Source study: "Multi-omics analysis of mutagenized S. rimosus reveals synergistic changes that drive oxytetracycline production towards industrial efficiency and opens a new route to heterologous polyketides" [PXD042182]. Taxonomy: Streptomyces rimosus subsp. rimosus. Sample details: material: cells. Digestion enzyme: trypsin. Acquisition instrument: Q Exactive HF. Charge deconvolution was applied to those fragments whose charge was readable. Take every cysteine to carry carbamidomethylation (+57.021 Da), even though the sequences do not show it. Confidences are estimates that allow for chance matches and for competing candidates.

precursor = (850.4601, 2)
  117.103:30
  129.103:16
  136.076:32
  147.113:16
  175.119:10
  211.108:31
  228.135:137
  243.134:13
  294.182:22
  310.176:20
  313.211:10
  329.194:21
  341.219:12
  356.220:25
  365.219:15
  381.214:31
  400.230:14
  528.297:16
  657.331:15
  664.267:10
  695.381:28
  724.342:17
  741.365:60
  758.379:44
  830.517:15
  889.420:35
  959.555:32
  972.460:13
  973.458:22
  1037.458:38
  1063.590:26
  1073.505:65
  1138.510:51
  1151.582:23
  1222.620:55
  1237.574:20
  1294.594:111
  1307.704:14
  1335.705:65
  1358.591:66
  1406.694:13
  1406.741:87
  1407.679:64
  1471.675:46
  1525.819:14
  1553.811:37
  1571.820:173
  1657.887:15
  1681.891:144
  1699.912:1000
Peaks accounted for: 147.11 = y1 +K | 294.18 = y2 +F | 365.22 = y3 +A | 830.52 = y8 | 959.56 = y9 +E | 313.21 = b2 +RR | 741.37 = b6 | 1151.58 = b10 | 1222.62 = b11 +A | 1335.71 = b12 +L | 1406.74 = b13 +A | 1553.81 = b14 +F | 129.10 = y1-H2O | 724.34 = b6-NH3 | 1307.70 = a12 | 1525.82 = a14 | 1699.91 = prec
Proposed peptides:
* RRPSEDEPLAALAFK | 99%
Mods: none | Formula: C75H122N22O23 | Calculated monoisotopic mass: 1698.9053 Da | Precursor error: +0.2 ppm | Intensity explained: 52% | Source protein: Elongation factor G (fusA1, A0ABY3Z3I9) | Location: 314-328 | Order not fixed by the main ion series: P3-D6, P8-A10